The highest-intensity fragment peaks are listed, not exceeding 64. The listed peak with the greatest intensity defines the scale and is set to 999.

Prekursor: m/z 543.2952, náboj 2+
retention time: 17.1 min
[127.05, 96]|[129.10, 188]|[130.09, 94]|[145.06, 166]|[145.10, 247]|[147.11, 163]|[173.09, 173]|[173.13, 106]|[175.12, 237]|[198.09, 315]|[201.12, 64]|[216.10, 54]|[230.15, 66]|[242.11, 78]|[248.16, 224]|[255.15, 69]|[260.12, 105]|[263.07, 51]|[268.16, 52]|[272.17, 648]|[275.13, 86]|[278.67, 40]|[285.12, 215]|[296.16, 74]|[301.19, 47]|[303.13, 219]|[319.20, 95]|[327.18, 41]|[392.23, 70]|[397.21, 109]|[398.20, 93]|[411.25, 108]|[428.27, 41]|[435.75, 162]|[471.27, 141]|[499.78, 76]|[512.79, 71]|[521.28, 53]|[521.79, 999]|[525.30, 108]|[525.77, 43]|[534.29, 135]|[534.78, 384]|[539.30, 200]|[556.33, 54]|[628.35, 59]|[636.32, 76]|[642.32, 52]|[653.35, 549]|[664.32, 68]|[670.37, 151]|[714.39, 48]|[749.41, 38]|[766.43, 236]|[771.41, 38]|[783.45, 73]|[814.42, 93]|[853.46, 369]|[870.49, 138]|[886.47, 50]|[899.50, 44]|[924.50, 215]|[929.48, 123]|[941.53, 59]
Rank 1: [+43.0058]-TASLNQRPR [secure, 99%]
Molecular formula: C43H76N18O15 | Calculated mass: 1084.5738 Da | Intensity explained: 59% | Cleavages seen: 8 of 8 | Protein: Abl interactor 1 (ABI1, Q8IZP0) | Position in protein: 229-237 | Taxon: Homo sapiens | Precursor neutral mass: 1084.576 Da
Labelled peaks: y1 = 175.12, y2 = 272.17, y3 = 428.27, y4 = 556.33, y4 2+ = 278.67, y5 = 670.37, y6 = 783.45, y6 2+ = 392.23, y7 = 870.49, y7 2+ = 435.75, y8 = 941.53, y8 2+ = 471.27, b1 = 145.06, b2 = 216.10, b3 = 303.13, b7 = 814.42, y2-NH3 = 255.15, y3-NH3 = 411.25, y4-NH3 = 539.30, y5-NH3 = 653.35, y5-NH3 2+ = 327.18, y6-NH3 = 766.43, y7-NH3 = 853.46, y8-NH3 = 924.50, b2-H2O = 198.09, b3-H2O = 285.12, b4-H2O = 398.20, a3 = 275.13, p-H2O 2+ = 534.29, p-NH3 2+ = 534.78, int(SL-CO) = 173.13, int(SL) = 201.12

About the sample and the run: Derived from Homo sapiens. Sample conditions: clinical group: histologically normal; time: adult; material: CD4+ T cells; extract: basic reversed-phase peptide fractionation; method: basic reversed-phase fractionation, LTQ Orbitrap Elite; fraction: 10. The proteins underwent trypsin digestion. Precursor fragmentation: HCD.